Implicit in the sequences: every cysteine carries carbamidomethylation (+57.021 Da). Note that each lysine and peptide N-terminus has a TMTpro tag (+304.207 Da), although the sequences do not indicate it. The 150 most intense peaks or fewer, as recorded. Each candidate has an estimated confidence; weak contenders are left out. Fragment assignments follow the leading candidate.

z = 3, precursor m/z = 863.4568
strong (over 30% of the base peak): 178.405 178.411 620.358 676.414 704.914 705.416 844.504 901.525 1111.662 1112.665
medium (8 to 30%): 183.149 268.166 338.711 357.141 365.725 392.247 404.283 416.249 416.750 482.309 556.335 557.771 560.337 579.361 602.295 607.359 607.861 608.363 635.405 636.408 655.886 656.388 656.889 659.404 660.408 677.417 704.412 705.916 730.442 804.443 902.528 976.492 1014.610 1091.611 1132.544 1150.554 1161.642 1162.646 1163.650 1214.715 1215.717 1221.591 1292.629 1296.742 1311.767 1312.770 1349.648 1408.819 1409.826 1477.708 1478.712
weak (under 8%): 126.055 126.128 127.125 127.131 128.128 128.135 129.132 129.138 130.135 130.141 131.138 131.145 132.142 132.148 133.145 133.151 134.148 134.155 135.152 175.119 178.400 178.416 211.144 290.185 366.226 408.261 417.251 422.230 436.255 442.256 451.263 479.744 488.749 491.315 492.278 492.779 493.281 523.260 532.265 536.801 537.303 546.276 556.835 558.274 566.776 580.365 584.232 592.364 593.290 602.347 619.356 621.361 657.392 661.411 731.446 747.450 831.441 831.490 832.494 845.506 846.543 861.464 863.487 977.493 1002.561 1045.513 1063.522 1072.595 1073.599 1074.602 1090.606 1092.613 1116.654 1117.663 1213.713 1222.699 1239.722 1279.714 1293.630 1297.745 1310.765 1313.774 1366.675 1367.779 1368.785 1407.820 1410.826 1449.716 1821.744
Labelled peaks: 175.12 is y1 +R, 482.31 is y4 +PPI, 579.36 is y5 +P, 290.19 is y5++, 676.41 is y6 +P, 338.71 is y6++, 747.45 is y7 +A, 844.50 is y8 +P, 901.53 is y9 +G, 451.26 is y9++, 1014.61 is y10 +L, 1111.66 is y11 +P, 556.34 is y11++, 1239.72 is y12 +Q, 1296.74 is y13 +G, 1367.78 is y14 +A, 404.28 is b1 +V, 491.32 is b2 +S, 620.36 is b3 +E, 804.44 is b5 +PS, 861.46 is b6 +G, 976.49 is b7 +D, 1063.52 is b8 +S, 1150.55 is b9 +S, 1221.59 is b10 +A, 1292.63 is b11 +A, 1349.65 is b12 +G, 1477.71 is b13 +Q, 1222.70 is y12-NH3, 1279.71 is y13-NH3, 602.35 is b3-H2O, 1045.51 is b8-H2O, 1132.54 is b9-H2O, 592.36 is a3, 1449.72 is a13, 183.15 is int PL-CO, 211.14 is int PL, 268.17 is int PLG, 357.14 is int PSGD, 436.26 is int PLGPA, 126.13 is reporter ion, 127.13 is reporter ion, 127.13 is reporter ion, 128.13 is reporter ion, 128.14 is reporter ion, 129.13 is reporter ion, 129.14 is reporter ion, 130.14 is reporter ion, 130.14 is reporter ion, 131.14 is reporter ion, 131.15 is reporter ion, 132.14 is reporter ion, 132.15 is reporter ion, 133.15 is reporter ion, 133.15 is reporter ion, 134.15 is reporter ion, 134.16 is reporter ion, 135.15 is reporter ion, 556.84 is y11++ M+1, 580.37 is y5 M+1, 621.36 is b3 M+1, 677.42 is y6 M+1, 845.51 is y8 M+1, 902.53 is y9 M+1, 977.49 is b7 M+1, 1112.67 is y11 M+1, 1293.63 is b11 M+1, 1297.75 is y13 M+1, 1368.79 is y14 M+1, 1478.71 is b13 M+1
Possible peptides: {"VSEPSGDSSAAGQPLGPAPPPPIR": "99%"}
PTMs: only the fixed ones
Elemental formula: C107[13C]7H183N29[15N]2O37
Precursor mass error: -3.1 ppm
Matched intensity: 51%
From protein: Tonsoku-like protein (TONSL, Q96HA7)
Protein positions: 911-934
Taxon: Homo sapiens

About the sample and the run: Species: Homo sapiens. Sample conditions: strain: HCT116; material: cell lysate; extract: soluble fraction after 48-58 °C heat gradient; multiplexed treatments: water control, O-acetyl-ADP-ribose, ADP-ribose, nicotinamide, NAD, AMP (1 mM each). Digestion: trypsin. Instrument: Orbitrap Fusion Lumos, HCD.